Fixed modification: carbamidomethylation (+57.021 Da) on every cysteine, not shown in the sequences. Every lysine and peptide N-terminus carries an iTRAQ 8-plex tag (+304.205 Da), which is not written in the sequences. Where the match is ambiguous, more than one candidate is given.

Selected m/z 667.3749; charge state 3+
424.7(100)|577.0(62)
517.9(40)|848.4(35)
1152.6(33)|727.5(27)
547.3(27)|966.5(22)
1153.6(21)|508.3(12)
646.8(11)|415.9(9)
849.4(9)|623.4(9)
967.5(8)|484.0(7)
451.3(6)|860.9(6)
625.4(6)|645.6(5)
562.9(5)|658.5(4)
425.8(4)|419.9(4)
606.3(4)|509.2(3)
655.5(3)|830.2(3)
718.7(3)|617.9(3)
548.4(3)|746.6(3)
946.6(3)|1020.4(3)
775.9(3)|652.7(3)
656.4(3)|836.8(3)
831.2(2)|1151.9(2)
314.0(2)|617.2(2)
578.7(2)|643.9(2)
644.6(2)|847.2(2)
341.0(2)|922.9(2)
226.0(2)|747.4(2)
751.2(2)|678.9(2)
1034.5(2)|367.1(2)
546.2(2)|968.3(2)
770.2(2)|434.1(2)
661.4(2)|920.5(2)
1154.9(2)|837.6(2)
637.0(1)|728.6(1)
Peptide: EIPPPQWPQDGK
Confidence: 99%
Other possibilities: none in contention
Mass error: +2.0 ppm
Share of listed intensity explained: 79%
Bonds covered: 7 of 11
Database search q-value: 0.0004
Protein match: ATP-dependent bile acid permease (YBT1, P32386)
Protein positions: 1369-1380
Residues whose order the peaks leave open: E1-I2, P3-Q6
Ions assigned: y5^2 at 424.7; b7^2 at 577.0; y6^2 at 517.9; y5 at 848.4; b7 at 1152.6; y10^2 at 727.5; b2 at 547.3; b6 at 966.5; b7 13C at 1153.6; y2 at 508.3; y5-H2O^2 at 415.9; y5 13C at 849.4; y3 at 623.4; b6 13C at 967.5; b6^2 at 484.0; y1 at 451.3; b8^2 at 625.4; y3-NH3 at 606.3; y2 13C at 509.2; b2 13C at 548.4; y6 at 1034.5

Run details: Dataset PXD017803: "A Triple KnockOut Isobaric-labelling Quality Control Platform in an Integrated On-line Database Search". In terms of species, the sample is from Saccharomyces cerevisiae. Yeast digests labelled with TMTpro following the SL-TMT protocol; analysed on Orbitrap Fusion/Fusion Lumos by real-time search SPS-MS3 or high-resolution MS2. Protein cleavage by trypsin. Peptides were fragmented with CID. Low-resolution MS/MS; allow 0.5 m/z on fragment masses.